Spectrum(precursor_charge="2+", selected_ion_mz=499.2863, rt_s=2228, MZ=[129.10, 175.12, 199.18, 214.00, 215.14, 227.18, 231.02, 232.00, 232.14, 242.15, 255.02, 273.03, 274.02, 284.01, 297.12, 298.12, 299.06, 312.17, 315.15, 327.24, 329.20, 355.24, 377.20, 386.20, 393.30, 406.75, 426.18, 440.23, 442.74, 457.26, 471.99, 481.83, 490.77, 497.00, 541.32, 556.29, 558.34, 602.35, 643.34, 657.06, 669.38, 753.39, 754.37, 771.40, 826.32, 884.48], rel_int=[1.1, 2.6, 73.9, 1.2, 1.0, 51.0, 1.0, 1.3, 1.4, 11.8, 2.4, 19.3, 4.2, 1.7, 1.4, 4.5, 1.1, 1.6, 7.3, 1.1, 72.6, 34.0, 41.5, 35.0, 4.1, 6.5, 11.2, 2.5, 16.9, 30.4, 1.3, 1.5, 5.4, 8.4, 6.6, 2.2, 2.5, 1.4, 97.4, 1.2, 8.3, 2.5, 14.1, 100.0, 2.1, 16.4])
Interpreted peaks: 175.12 -> y1+ | 199.18 -> a2+ | 227.18 -> b2+ | 232.14 -> y2+ | 242.15 -> int. LQ | 312.17 -> y3-NH3+ | 315.15 -> int. QW | 327.24 -> a3+ | 329.20 -> y3+ | 355.24 -> b3+ | 386.20 -> y6++ | 440.23 -> y4-NH3+ | 442.74 -> y7++ | 457.26 -> y4+ | 490.77 -> parent-NH3++ | 541.32 -> b4+ | 556.29 -> int. LQWQ | 643.34 -> y5+ | 669.38 -> b5+ | 754.37 -> y6-NH3+ | 771.40 -> y6+ | 884.48 -> y7+
Proposed sequence: ILQWQPGR 0.99
PTMs: none
Elemental formula: C46H72N14O11
Calculated mass: 996.5505 Da
Error: +7.6 ppm
Share of listed intensity explained: 83%
Residues whose order the peaks leave open: none

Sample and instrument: Organism of origin: Homo sapiens. Fragmentation by HCD.